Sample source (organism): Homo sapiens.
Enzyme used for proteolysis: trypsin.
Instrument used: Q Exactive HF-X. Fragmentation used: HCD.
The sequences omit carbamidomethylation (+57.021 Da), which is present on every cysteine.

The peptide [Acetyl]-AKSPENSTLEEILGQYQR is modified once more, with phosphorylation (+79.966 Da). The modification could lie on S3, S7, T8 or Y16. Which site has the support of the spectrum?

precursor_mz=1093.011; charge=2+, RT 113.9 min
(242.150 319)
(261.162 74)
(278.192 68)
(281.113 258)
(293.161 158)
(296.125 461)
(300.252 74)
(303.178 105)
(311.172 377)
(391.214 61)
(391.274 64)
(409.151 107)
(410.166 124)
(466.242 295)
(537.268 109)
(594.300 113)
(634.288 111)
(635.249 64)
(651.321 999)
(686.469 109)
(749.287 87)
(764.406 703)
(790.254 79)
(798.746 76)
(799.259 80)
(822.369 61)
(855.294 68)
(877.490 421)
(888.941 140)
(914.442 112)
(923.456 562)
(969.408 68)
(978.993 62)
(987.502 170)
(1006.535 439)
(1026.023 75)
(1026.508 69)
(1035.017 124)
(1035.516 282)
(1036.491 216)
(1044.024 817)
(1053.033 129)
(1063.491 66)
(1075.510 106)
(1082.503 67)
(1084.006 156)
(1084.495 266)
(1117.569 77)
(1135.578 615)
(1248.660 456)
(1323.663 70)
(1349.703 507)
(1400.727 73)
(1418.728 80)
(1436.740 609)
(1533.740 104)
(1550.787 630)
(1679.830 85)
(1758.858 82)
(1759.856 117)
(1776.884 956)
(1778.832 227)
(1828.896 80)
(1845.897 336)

The position is S3, as in [Acetyl]-AKS[Phospho]PENSTLEEILGQYQR. Looking at y15++ at 888.941, y13 at 1550.787 and y15 at 1776.884, the match is with S3, not with S7. The evidence from y11 at 1349.703, y13 at 1550.787 and y15 at 1776.884 fits S3 and not T8. It is S3, and not Y16, that fits y6 at 764.406, y13 at 1550.787 and y15 at 1776.884.

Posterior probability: 99%
Fragment matches: [(242.150, "b2"), (303.178, "y2"), (311.172, "b3-H3PO4"), (409.151, "b3"), (466.242, "y3"), (537.268, "b5-H3PO4"), (594.300, "y4"), (635.249, "b5"), (651.321, "y5"), (749.287, "b6"), (764.406, "y6"), (877.490, "y7"), (888.941, "y15++"), (923.456, "y16-H3PO4++"), (987.502, "y17-H3PO4++"), (1006.535, "y8"), (1036.491, "y17++"), (1044.024, "precursor-H3PO4++"), (1084.006, "precursor-H2O++"), (1084.495, "precursor-NH3++"), (1117.569, "y9-H2O"), (1135.578, "y9"), (1248.660, "y10"), (1349.703, "y11"), (1418.728, "y12-H2O"), (1436.740, "y12"), (1550.787, "y13"), (1679.830, "y14"), (1758.858, "y15-H2O"), (1759.856, "y15-NH3"), (1776.884, "y15"), (1845.897, "y16-H3PO4")]